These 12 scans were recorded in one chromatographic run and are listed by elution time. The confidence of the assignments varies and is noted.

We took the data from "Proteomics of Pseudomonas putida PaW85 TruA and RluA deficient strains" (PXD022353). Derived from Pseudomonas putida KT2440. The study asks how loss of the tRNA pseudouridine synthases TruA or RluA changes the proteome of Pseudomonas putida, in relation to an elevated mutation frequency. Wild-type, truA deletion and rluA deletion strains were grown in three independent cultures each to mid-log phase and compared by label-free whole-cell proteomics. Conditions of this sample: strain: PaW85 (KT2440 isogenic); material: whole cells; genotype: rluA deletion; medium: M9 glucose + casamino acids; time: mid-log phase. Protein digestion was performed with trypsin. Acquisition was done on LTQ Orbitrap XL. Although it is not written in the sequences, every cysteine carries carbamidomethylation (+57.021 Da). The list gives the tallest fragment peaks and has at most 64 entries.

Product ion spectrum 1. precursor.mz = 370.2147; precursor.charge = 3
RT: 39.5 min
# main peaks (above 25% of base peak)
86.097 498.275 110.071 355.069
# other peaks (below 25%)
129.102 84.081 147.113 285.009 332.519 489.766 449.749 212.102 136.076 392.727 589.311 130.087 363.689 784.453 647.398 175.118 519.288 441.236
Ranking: {"LPNHKLCVK": "almost certain, 99%"}
Mods: only the fixed ones; Intensity explained: 81%; From protein: Large ribosomal subunit protein uL30 (rpmD, Q88QL7); Taxon: Pseudomonas putida; Order not fixed by the main ion series: H4-V8
What each peak is: 147.113 y1, 784.453 y6, 392.727 y6^2, 449.749 y7^2, 498.275 y8^2, 332.519 y8^3, 129.102 y1-H2O, 130.087 y1-NH3, 441.236 y7-NH3^2, 489.766 y8-NH3^2, 212.102 internal-PN, 84.081 immonium K-NH3, 86.097 immonium L/I, 110.071 immonium H

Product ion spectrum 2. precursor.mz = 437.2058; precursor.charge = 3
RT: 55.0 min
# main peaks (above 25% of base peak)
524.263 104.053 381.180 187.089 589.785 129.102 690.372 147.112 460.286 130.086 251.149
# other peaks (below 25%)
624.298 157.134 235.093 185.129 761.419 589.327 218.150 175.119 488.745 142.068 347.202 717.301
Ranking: {"MMAACREELAK": "highly likely, 95%", "MMAACRDVLDK": "less likely, 5%"}
The fragments do not clearly separate these candidates.
Mods: only the fixed ones; Intensity explained: 60%; From protein: Orotidine 5'-phosphate decarboxylase (pyrF, Q88LW2); Taxon: Pseudomonas putida; Order not fixed by the main ion series: A4-R6, E7-L9
What each peak is, taking the likeliest candidate: 147.112 y1, 218.150 y2, 589.327 y5, 488.745 y8^2, 524.263 y9^2, 589.785 y10^2, 129.102 y1-H2O, 130.086 y1-NH3, 235.093 a2, 157.134 internal-LA-CO, 185.129 internal-LA, 104.053 immonium M

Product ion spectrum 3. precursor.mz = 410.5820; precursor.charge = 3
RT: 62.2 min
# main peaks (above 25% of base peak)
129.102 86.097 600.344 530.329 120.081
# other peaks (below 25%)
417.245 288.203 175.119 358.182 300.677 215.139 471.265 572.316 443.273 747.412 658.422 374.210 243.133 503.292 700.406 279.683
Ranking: {"RNSITKIELR": "almost certain, 99%"}
Mods: none; Intensity explained: 51%; From protein: Ribonuclease E (rne, Q88LM4); Taxon: Pseudomonas putida; Order not fixed by the main ion series: R1-S3
What each peak is: 175.119 y1, 288.203 y2, 417.245 y3, 530.329 y4, 658.422 y5, 358.182 b3, 471.265 b4, 572.316 b5, 700.406 b6, 443.273 a4, 215.139 internal-IT, 243.133 internal-IE, 86.097 immonium L/I

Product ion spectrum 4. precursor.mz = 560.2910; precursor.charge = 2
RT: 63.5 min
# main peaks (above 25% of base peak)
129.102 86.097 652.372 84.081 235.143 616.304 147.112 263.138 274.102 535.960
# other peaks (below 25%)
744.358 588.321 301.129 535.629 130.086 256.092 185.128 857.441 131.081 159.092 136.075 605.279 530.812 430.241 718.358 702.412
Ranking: {"VYIQGEPSAR": "highly likely, 90%"}
Mods: none; Intensity explained: 32%; From protein: Probable efflux pump membrane transporter TtgB (ttgB, Q88N31); Taxon: Pseudomonas putida; Order not fixed by the main ion series: V1-Y2, G5-E6, P7-R10
What each peak is: 430.241 y4, 616.304 y6, 744.358 y7, 857.441 y8, 263.138 b2, 235.143 a2, 86.097 immonium L/I, 136.075 immonium Y

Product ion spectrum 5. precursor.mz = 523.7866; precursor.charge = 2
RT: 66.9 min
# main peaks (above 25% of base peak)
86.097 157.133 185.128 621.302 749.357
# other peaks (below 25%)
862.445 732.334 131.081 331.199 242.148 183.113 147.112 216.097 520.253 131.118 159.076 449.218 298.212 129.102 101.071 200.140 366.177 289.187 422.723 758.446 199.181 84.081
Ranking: {"ALLQTACAAK": "almost certain, 99%"}
Mods: only the fixed ones; Intensity explained: 88%; From protein: Chaperone protein HscA homolog (hscA, Q88PK4); Taxon: Pseudomonas putida; Order not fixed by the main ion series: A1-L2
What each peak is: 147.112 y1, 289.187 y3, 449.218 y4, 520.253 y5, 621.302 y6, 749.357 y7, 862.445 y8, 185.128 b2, 298.212 b3, 129.102 y1-H2O, 200.140 y2-H2O, 732.334 y7-NH3, 366.177 y7-H2O^2, 422.723 y8-H2O^2, 157.133 a2, 242.148 internal-LQ, 84.081 immonium K-NH3, 86.097 immonium L/I, 101.071 immonium Q

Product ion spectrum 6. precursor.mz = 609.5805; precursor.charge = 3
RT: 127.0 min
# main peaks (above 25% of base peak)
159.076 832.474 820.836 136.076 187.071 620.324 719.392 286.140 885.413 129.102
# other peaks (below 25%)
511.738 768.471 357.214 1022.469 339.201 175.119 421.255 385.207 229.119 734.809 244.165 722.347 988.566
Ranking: {"DAGDDEAMHYDADFVR": "highly likely, 90%"}
Mods: none; Intensity explained: 56%; From protein: Lysine--tRNA ligase (lysS, Q88MS3); Taxon: Pseudomonas putida; Order not fixed by the main ion series: D1-A2, G3-D4, D5-M8, D11-D13, F14-V15
What each peak is: 175.119 y1, 421.255 y3, 722.347 y6, 885.413 y7, 1022.469 y8, 511.738 y8^2, 734.809 y12^2, 820.836 y14^2, 187.071 b2, 159.076 a2, 136.076 immonium Y

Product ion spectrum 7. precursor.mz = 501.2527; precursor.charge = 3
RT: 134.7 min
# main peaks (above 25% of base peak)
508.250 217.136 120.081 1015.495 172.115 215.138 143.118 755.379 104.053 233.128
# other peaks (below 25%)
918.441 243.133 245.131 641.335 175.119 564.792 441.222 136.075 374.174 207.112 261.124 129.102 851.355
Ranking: {"MLELPYNSLHER": "almost certain, 99%"}
Mods: none; Intensity explained: 80%; From protein: Adenosine 5'-phosphosulfate reductase (cysH, Q88KG2); Taxon: Pseudomonas putida; Order not fixed by the main ion series: M1-L2, S8-L9, H10-E11
What each peak is: 175.119 y1, 441.222 y3, 641.335 y5, 755.379 y6, 918.441 y7, 1015.495 y8, 508.250 y8^2, 564.792 y9^2, 245.131 b2, 374.174 b3, 217.136 a2, 215.138 internal-LE-CO, 233.128 internal-PY-CO, 243.133 internal-LE, 261.124 internal-PY, 104.053 immonium M, 136.075 immonium Y

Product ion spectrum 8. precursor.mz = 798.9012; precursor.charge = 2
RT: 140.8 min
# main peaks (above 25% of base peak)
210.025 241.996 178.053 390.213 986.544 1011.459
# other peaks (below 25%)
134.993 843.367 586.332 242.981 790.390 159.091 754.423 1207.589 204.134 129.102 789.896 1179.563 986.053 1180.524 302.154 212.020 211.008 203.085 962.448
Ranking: {"QRDDAAWPAPVWGK": "highly likely, 90%"}
Mods: none; Intensity explained: 39%; From protein: HIT domain-containing protein (PP_1207, Q88NK0); Taxon: Pseudomonas putida; Order not fixed by the main ion series: Q1-W7, P8-A9, P10-V11, G13-K14
What each peak is: 204.134 y2, 390.213 y3, 586.332 y5, 754.423 y7, 843.367 b7, 1011.459 b9, 1207.589 b11, 129.102 y1-H2O, 789.896 precursor-H2O^2, 790.390 precursor-NH3^2, 159.091 immonium W

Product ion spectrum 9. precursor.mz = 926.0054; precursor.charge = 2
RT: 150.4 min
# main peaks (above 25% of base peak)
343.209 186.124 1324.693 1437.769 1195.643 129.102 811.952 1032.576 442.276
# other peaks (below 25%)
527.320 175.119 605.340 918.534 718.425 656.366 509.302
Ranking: {"VEGKLEYNSLLYVPAR": "almost certain, 99%"}
Mods: none; Intensity explained: 94%; From protein: Chaperone protein HtpG (htpG, Q88FB9); Taxon: Pseudomonas putida; Order not fixed by the main ion series: V1-E2, G3-K4, S9-L10, P14-A15
What each peak is: 175.119 y1, 343.209 y3, 442.276 y4, 605.340 y5, 718.425 y6, 918.534 y8, 1032.576 y9, 1195.643 y10, 1324.693 y11, 1437.769 y12, 811.952 y14^2, 527.320 b5, 656.366 b6, 509.302 b5-H2O, 186.124 internal-GK

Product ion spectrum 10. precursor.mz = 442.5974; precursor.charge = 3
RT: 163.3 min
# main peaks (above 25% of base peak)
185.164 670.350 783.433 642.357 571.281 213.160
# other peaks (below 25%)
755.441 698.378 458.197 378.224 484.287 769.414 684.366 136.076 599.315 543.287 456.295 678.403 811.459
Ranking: {"LALESGIPASLVR": "about even, 60%"}
What each peak is: 456.295 y4-H2O

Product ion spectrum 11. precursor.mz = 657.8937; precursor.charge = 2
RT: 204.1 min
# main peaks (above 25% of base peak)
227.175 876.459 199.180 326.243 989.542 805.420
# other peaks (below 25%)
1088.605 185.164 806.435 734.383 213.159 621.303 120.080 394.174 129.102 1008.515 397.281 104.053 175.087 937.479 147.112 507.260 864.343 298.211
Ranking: {"LLVLAALNLCSK": "almost certain, 99%"}
Mods: only the fixed ones; Intensity explained: 89%; From protein: Uncharacterized protein (PP_0319, Q88R15); Taxon: Pseudomonas putida; Order not fixed by the main ion series: C10-S11
What each peak is: 147.112 y1, 394.174 y3, 507.260 y4, 621.303 y5, 734.383 y6, 805.420 y7, 876.459 y8, 989.542 y9, 1088.605 y10, 227.175 b2, 326.243 b3, 129.102 y1-H2O, 199.180 a2, 185.164 internal-LV-CO, 213.159 internal-LV, 397.281 internal-LVLA

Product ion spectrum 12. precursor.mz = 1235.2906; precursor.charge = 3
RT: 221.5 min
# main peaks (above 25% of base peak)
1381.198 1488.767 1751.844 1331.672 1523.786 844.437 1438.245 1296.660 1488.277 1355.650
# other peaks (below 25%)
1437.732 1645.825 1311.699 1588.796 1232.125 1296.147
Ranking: {"TLAENEATIVAELNAVQGKPADIGGYYAPDAELTAK": "highly likely, 90%"}
Mods: none; Intensity explained: 87%; From protein: Isocitrate dehydrogenase [NADP] (idh, Q88FS1); Taxon: Pseudomonas putida; Order not fixed by the main ion series: T1-E6, E12-K19, P20-I23, Y26-A28, P29-K36
What each peak is: 844.437 y8, 1355.650 y13, 1751.844 y17, 1296.147 y25^2, 1331.672 y26^2, 1381.198 y27^2, 1437.732 y28^2, 1488.277 y29^2, 1523.786 y30^2, 1232.125 b25^2, 1438.245 y28^2+i, 1488.767 y29^2+i